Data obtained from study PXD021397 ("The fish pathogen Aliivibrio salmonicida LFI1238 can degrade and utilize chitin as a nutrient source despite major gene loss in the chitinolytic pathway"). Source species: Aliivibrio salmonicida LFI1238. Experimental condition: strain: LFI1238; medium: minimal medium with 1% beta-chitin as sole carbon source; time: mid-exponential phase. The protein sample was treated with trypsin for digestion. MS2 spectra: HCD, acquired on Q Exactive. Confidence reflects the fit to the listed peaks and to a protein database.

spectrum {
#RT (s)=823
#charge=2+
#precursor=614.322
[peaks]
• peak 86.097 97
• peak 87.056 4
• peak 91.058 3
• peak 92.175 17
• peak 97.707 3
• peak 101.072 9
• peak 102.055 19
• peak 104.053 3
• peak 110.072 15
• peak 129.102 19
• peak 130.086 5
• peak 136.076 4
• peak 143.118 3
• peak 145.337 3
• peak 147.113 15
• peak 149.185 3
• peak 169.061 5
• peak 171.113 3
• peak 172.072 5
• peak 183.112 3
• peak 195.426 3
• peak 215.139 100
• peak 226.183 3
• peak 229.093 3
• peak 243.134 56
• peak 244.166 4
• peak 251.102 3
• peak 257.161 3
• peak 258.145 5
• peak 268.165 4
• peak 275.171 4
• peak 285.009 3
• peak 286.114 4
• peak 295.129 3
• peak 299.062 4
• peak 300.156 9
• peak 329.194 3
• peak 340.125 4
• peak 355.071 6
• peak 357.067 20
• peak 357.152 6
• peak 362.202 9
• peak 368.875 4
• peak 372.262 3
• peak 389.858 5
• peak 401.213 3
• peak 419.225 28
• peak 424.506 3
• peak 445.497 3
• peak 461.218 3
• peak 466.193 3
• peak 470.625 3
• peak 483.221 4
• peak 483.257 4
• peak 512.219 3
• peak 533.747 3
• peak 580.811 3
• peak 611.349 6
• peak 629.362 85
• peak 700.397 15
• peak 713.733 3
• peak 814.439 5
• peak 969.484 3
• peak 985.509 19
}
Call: LEGNNAPLGSQK, 99%
Modified residues: none
Elemental formula: C51H86N16O19
Cleavages seen: 9 of 11
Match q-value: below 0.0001
Measured neutral mass: 1226.629 Da
Residues whose order the peaks leave open: L1-E2, P7-L8
Fragment matches: 147.11 y1 | 275.17 y2 | 362.20 y3 | 419.23 y4 | 629.36 y6 | 700.40 y7 | 814.44 y8 | 985.51 y10 | 243.13 b2 | 300.16 b3 | 129.10 y1-H2O | 130.09 y1-NH3 | 257.16 y2-H2O | 258.15 y2-NH3 | 401.21 y4-H2O | 611.35 y6-H2O | 215.14 a2 | 143.12 internal LG-CO | 171.11 internal LG | 172.07 internal GN | 229.09 internal NN | 268.17 internal PLG | 286.11 internal GNN | 357.15 internal GNNA | 483.26 internal PLGSQ | 86.10 imm(L/I) | 87.06 imm(N) | 101.07 imm(Q) | 102.06 imm(E)